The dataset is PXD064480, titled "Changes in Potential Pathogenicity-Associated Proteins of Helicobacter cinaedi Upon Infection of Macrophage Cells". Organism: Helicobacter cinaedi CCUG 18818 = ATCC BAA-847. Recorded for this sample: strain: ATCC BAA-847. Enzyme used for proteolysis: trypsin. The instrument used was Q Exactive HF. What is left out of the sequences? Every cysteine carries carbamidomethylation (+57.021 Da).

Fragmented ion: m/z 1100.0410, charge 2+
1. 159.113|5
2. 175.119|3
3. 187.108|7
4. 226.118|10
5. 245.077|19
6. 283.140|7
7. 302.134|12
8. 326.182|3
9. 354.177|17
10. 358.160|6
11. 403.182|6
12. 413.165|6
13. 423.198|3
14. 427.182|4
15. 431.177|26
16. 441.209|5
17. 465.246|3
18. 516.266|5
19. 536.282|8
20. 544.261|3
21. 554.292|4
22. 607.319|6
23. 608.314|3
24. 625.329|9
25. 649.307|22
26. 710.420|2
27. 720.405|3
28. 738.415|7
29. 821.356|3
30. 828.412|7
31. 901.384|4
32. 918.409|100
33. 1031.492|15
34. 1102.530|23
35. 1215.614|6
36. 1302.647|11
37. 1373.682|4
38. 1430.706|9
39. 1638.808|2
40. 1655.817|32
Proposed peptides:
- SVDEIPQGASIAIPGDASNMAR: almost certain
Molecular formula: C91H151N27O34S; Bond coverage: 14 of 21; Protein: Lipoprotein (HCBAA847_2157, A0AAI8QI34); Residues: 127-148
Ions assigned:
159.113,a2
175.119,y1
187.108,b2
226.118,int. PQ
245.077,int. DE
283.140,int. PQG
302.134,b3
354.177,int. PQGA
358.160,int. DEI
403.182,a4
413.165,b4-H2O
431.177,b4
441.209,int. PQGAS
516.266,a5
544.261,b5
554.292,int. PQGASI
608.314,y12++
649.307,y6
821.356,y8
828.412,y17++
901.384,y9-NH3
918.409,y9
1031.492,y10
1102.530,y11
1215.614,y12
1302.647,y13
1373.682,y14
1430.706,y15
1655.817,y17